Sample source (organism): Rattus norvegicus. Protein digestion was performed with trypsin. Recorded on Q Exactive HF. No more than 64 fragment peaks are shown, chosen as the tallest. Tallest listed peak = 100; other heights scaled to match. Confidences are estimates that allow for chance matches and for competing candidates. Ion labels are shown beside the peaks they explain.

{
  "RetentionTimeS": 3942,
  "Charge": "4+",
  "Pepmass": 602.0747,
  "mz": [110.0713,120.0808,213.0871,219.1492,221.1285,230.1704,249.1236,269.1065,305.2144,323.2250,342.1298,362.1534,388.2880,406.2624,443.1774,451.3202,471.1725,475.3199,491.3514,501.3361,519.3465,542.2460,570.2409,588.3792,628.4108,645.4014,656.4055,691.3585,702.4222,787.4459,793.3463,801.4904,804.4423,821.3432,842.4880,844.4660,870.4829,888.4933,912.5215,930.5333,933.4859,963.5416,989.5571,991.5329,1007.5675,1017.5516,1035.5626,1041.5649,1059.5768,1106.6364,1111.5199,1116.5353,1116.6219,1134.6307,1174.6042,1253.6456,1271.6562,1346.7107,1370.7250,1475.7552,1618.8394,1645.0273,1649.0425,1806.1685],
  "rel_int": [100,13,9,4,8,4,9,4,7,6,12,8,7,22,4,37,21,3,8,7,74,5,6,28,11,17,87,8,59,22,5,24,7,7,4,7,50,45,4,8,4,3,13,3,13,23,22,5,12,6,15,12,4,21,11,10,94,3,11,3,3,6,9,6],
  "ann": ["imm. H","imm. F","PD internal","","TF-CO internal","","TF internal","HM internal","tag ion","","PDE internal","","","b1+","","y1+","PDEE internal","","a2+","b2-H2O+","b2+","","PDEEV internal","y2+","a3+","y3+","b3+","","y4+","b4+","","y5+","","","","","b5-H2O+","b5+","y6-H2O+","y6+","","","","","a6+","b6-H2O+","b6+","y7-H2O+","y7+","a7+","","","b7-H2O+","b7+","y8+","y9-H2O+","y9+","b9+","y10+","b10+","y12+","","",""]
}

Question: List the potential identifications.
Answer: [TMTpro]-TIHMTFVPDEEVGGHK[TMTpro] (99%)

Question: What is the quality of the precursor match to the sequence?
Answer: Calculated m/z: 602.0749; error: -0.4 ppm.

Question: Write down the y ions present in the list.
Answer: y1, y2, y3, y4, y5, y6, y7, y8, y9, y10 and y12.